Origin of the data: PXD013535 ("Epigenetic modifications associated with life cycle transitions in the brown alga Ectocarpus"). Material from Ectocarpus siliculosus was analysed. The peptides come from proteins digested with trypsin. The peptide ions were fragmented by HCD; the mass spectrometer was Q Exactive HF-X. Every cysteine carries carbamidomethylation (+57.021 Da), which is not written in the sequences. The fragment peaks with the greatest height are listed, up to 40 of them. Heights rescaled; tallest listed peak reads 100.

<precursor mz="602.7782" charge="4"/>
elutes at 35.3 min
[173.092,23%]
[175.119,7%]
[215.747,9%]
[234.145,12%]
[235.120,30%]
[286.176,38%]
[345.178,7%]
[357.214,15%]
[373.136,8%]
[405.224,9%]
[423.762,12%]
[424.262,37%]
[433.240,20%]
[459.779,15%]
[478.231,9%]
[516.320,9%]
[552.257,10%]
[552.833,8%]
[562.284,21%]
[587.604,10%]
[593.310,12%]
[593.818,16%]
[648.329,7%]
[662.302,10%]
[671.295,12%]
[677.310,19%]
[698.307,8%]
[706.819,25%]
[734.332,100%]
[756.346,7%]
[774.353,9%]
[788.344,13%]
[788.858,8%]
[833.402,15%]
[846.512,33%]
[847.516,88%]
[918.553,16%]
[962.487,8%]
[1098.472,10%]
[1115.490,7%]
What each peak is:
y3-NH3++	173.092
y2+	234.145
b2+	235.120
y3-NH3+	345.178
internal GDEA	373.136
b4+	405.224
y4+	433.240
internal KDAY	478.231
b5+	552.257
y5+	562.284
b12-H2O++	662.302
b12++	671.295
y6+	677.310
b13-NH3++	698.307
b13++	706.819
y7+	734.332
b14++	788.344
y8+	833.402
b10+	1098.472
Top hit: HPGIM[Oxidation]VGM[Oxidation]DQKDAYVGDEAQSK [99%]
Mods: oxidation on M5 and oxidation on M8 | Elemental formula: C100H158N28O37S2 | Precursor error: +2.2 ppm | Backbone bonds with an ion: 12 of 21 | Source protein: Actin (ACT1, D7FQK6) | Organism: Ectocarpus siliculosus | Residues whose order the peaks leave open: H1-P2, G3-I4, V6-Q10, K11-D12, A19-Q20, S21-K22